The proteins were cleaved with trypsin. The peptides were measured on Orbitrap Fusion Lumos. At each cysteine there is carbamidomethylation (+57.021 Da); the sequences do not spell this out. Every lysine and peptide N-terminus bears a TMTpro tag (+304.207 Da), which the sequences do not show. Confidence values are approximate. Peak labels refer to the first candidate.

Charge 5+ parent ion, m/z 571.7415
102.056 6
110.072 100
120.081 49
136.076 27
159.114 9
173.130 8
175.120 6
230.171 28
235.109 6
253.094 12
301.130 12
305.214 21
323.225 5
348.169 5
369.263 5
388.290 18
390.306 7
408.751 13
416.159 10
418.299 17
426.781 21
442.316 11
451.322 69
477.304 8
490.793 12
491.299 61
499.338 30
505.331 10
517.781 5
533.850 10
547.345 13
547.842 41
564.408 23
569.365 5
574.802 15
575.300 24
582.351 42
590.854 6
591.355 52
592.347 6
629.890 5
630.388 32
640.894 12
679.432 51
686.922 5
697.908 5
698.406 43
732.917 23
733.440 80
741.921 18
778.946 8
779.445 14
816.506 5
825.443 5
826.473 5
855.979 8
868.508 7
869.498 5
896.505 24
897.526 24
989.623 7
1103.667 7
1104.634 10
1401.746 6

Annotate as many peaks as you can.
m/z 451.32: y1
m/z 491.30: b3^2+
m/z 591.36: b5^2+
m/z 120.08: imm F
m/z 698.41: b7^2+
m/z 582.35: b5-H2O^2+
m/z 547.84: b4^2+
m/z 630.39: y5^2+
m/z 499.34: y3^2+
m/z 732.92: b8-H2O^2+
m/z 426.78: b2^2+
m/z 305.21: intact tag
m/z 741.92: b8^2+
m/z 779.45: y8-NH3^2+
m/z 640.89: b6^2+
m/z 442.32: y2^2+
m/z 778.95: y8-H2O^2+
m/z 855.98: b10^2+
m/z 102.06: imm E
m/z 369.26: b1^2+
m/z 686.92: y6^2+

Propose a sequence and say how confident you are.
KDEISVDSLDFNKK
Probability correct: 0.99

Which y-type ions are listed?
y1, y2, y3, y5 and y6.

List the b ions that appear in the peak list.
b1, b2, b3, b4, b5, b6, b7, b8 and b10.

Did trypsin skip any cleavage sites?
Total missed: 2 (after K1 and K13).